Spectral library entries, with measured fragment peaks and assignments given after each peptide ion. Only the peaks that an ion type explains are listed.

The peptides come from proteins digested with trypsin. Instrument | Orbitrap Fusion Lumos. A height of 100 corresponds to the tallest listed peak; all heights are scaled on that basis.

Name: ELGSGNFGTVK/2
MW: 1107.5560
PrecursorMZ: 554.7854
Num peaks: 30
102.055 4 a1
117.066 16 int. GS-CO
120.081 5 imm F
127.050 2 int. GS-H2O
129.102 5 y1-H2O
130.086 6 y1-NH3
145.060 8 int. GS
147.113 16 y1
215.139 77 a2
225.123 30 b2-H2O
243.133 9 b2
246.181 10 y2
259.103 2 int. SGN
347.228 6 y3
369.176 5 b4-H2O
386.238 3 y4-H2O
404.249 21 y4
405.209 3 y8²⁺
551.318 22 y5
648.336 3 y6-NH3
665.359 16 y6
687.311 5 b7-H2O
705.358 7 y7-NH3
722.381 52 y7
791.399 4 y8-H2O
792.387 3 y8-NH3
809.413 14 y8
848.422 20 y9-H2O
849.412 9 y9-NH3
866.434 100 y9
Match probability: 99%